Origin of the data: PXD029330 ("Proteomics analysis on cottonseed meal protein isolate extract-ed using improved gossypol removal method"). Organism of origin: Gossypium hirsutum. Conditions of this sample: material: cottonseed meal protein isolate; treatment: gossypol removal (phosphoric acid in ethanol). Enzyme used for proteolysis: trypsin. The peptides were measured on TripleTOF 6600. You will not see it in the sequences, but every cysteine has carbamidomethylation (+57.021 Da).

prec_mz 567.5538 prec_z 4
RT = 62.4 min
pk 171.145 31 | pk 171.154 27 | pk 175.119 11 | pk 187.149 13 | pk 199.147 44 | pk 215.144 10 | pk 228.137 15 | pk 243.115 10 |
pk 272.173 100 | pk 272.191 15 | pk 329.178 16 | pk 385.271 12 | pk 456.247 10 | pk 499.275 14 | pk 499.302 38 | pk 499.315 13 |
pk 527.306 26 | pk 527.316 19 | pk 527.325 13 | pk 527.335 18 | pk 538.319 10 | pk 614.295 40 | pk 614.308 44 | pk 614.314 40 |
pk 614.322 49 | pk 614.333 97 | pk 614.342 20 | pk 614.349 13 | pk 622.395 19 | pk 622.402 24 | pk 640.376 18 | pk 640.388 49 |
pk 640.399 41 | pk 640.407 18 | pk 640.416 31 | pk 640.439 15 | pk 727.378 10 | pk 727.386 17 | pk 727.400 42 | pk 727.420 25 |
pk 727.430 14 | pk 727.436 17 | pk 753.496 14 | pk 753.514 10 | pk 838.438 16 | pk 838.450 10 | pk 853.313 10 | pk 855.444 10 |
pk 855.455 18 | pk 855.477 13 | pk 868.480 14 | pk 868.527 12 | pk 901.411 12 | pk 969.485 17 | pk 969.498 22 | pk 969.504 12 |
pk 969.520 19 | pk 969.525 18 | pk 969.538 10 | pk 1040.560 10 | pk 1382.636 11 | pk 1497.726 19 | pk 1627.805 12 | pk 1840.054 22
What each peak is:
- 175.119: y1 +R
- 272.173: y2 +P
- 499.302: y4 +NI
- 614.322: y5 +D
- 727.400: y6 +L
- 855.477: y7 +Q
- 969.504: y8 +N
- 1040.560: y9 +A
- 1627.805: y15
- 199.147: b2 +VV
- 527.316: b5 +TIN
- 640.399: b6 +L
- 753.496: b7 +L
- 868.527: b8 +D
- 838.438: y7-NH3
- 622.395: b6-H2O
- 456.247: internal NLLD
Sequences that fit:
1) VVTINLLDTGNSANQLDNIPR [confident, 99%]
Formula: C96H163N29O34; Calculated monoisotopic mass: 2266.1917 Da; Error: -2.5 ppm; Matched intensity: 33%; Backbone bonds with an ion: 13 of 20; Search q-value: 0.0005; Residues the ladder does not order: T3-N5, T9-S12, N18-I19